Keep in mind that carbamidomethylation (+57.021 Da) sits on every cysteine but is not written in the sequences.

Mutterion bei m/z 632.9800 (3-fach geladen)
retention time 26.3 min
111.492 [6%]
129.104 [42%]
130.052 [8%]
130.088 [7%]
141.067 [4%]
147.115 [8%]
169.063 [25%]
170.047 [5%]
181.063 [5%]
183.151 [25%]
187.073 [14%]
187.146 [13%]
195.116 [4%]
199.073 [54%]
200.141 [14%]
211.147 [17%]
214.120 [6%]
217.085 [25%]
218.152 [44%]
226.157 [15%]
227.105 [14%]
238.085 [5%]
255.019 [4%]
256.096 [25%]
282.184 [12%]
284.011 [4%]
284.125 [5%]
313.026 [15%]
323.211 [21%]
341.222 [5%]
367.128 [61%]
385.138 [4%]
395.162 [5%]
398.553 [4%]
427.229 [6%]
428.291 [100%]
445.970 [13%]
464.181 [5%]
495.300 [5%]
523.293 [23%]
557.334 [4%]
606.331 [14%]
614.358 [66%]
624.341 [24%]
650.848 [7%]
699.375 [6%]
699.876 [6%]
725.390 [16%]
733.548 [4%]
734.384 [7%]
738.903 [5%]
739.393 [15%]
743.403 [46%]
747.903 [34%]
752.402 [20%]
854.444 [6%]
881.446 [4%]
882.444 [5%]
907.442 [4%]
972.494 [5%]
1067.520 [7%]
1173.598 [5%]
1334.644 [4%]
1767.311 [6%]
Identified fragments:
ion	m/z
y1	147.12
y2	218.15
y4	428.29
y5	557.33
y6	614.36
y7	743.40
y12²⁺	650.85
y13²⁺	699.38
y14²⁺	747.90
b2	187.07
y1-H2O	129.10
y1-NH3	130.09
y2-H2O	200.14
y7-H2O	725.39
y8-H2O²⁺	427.23
y14-H2O²⁺	738.90
y14-NH3²⁺	739.39
b2-H2O	169.06
b3-H2O	256.10
b4-H2O	385.14
internal PI-CO	183.15
internal PP	195.12
internal SE-H2O	199.07
internal PI	211.15
internal SE	217.09
internal PK	226.16
internal EP	227.11
internal PIA	282.18
internal GEP	284.13
internal PPK	323.21
internal PPKAE	523.29
internal PPKAET	624.34
y13²⁺ M+1	699.88
Possible identities:
1) EGSEPPKAETQEGEPIAK: firm, 99%
Mods: none
From protein: Peptidyl-prolyl cis-trans isomerase E (PPIE, Q9UNP9)
Organism: Homo sapiens
Residues the ladder does not order: E1-G2, S3-E4, K7-Q11, P15-I16

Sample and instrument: Sample from Homo sapiens. For these spectra the fragmentation method was HCD.